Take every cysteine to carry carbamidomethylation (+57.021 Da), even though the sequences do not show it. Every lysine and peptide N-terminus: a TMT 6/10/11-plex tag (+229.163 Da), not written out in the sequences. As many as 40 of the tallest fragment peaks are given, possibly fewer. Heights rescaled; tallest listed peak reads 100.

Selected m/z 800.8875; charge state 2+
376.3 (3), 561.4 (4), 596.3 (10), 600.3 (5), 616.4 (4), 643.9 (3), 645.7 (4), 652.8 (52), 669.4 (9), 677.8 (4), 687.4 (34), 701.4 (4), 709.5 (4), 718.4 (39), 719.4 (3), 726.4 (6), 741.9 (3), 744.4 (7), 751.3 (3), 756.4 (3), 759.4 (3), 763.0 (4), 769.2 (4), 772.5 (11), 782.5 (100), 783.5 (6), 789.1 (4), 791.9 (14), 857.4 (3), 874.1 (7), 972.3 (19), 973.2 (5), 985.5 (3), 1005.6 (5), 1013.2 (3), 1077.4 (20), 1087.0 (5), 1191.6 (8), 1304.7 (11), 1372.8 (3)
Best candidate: SLWQTCGELMF, probability 0.90
Matched intensity: 17%
Backbone bonds with an ion: 6 of 10
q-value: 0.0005
Precursor neutral mass: 1599.760 Da
Peptide ends: one end was not made by the enzyme
Identified fragments: y5 (596.3), b3 (616.4), b4-H2O (726.4), b4 (744.4), y6 (756.4), precursor-H2O²⁺ (791.9), y7 (857.4), y8 (985.5), b6 (1005.6), b8 (1191.6), b9 (1304.7)

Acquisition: Origin (species): Rattus norvegicus. The sample: strain: Han Wistar (RjHan:WI); time: 12 weeks on diet; diet: CDAA and CSAA animals mixed in one TMT plex. Enzyme used for proteolysis: trypsin. The fragmentation method was CID, and the measurements were made on Orbitrap Fusion Lumos. Low-resolution MS/MS; allow 0.5 m/z on fragment masses.